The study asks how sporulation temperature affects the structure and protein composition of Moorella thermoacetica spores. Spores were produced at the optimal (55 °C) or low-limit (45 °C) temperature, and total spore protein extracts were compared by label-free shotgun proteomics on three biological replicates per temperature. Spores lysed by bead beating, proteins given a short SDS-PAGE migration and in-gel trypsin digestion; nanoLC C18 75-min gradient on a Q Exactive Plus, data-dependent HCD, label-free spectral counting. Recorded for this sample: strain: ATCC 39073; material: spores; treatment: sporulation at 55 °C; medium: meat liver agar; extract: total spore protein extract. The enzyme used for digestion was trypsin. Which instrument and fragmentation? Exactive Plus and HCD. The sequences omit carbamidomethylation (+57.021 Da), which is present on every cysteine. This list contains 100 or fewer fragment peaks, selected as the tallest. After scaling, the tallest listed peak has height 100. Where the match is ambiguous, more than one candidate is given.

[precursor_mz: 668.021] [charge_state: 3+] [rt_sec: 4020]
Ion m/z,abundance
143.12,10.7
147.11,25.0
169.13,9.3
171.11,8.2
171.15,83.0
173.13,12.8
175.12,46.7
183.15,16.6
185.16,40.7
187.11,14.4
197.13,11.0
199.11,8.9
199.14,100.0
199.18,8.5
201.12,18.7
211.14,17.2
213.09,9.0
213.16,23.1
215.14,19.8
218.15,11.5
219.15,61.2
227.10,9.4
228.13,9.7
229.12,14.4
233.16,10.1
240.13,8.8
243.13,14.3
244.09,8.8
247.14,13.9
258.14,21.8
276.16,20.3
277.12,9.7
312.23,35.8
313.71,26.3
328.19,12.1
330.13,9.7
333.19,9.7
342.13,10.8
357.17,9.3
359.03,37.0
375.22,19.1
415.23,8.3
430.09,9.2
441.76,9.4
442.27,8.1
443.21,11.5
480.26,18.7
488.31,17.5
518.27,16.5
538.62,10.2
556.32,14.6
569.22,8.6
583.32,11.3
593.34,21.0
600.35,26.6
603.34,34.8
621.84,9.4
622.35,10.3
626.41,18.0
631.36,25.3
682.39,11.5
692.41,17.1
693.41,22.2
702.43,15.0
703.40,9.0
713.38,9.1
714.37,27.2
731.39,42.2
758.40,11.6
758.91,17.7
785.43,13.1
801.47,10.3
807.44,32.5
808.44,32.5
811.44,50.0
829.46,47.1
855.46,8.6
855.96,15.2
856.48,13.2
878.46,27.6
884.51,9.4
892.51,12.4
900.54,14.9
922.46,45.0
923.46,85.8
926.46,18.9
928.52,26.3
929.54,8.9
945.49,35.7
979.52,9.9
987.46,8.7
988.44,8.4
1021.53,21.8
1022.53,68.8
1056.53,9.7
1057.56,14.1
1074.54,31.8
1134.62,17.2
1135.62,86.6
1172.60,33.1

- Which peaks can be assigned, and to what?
  * 147.11 = y1 +K
* 276.16 = y2 +E
* 375.22 = y3 +V
* 488.31 = y4 +L
* 603.34 = y5 +D
* 731.39 = y6 +Q
* 945.49 = y8 +DV
* 1074.54 = y9 +E
* 878.46 = y15++
* 247.14 = b2 +FV
* 518.27 = b4 +DR
* 631.36 = b5 +L
* 829.46 = b7 +PT
* 415.23 = b7++
* 928.52 = b8 +V
* 1057.56 = b9 +E
* 1172.60 = b10 +D
* 258.14 = y2-H2O
* 713.38 = y6-H2O
* 714.37 = y6-NH3
* 1056.53 = y9-H2O
* 811.44 = b7-H2O
* 219.15 = a2
* 801.47 = a7
* 328.19 = internal DLV
* 357.17 = internal QDL
* 443.21 = internal VEDV

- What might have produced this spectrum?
  FVDRLPTVEDVQDLVEK (99%)

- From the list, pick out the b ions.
  b2, b4, b5, b7, b8, b9 and b10.

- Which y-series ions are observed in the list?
  y1, y2, y3, y4, y5, y6, y8, y9 and y15.

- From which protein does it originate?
  Ribonucleoside-triphosphate reductase, anaerobic (Moth_1449, Q2RII0), residues 55 to 71 (shared; other genes: 1).